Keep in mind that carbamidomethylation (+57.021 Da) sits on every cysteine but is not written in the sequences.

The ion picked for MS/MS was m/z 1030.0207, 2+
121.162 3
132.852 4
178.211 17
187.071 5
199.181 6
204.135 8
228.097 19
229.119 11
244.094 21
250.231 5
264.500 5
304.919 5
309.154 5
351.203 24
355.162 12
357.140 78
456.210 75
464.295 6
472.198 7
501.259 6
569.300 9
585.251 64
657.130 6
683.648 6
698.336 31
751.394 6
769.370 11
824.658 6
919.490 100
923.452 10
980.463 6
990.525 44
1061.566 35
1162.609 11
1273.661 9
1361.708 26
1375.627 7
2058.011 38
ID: [+42.0106]-AGGEVELAQTAAPAADTIFGK [99%]
Modified residues: acetylation on the N-terminus
Elemental formula: C90H143N23O32
Monoisotopic mass: 2058.0269 Da
Error: -0.0 ppm
Intensity explained: 79%
Organism: Trichoplusia ni
Marked peaks:
int. GE: 187.071
y2: 204.135
b3: 228.097
int. EV: 229.119
int. GGE: 244.094
y3: 351.203
int. PAAD: 355.162
b4: 357.140
b5: 456.210
b6: 585.251
b7: 698.336
y7: 751.394
b8: 769.370
y9: 919.490
b10-H2O: 980.463
y10: 990.525
y11: 1061.566
y12: 1162.609
y14: 1361.708

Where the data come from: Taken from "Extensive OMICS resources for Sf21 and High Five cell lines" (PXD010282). Organisms in this study: Spodoptera frugiperda and Trichoplusia ni. The sample: strain: High Five; material: cells; extract: tryptic peptides, high pH reversed-phase prefractionated; method: MaxQuant Andromeda peak list, HCD FTMS. The digest was prepared with trypsin. The peak lists were processed by MaxQuant, which moves fragments of known charge to their 1+ m/z.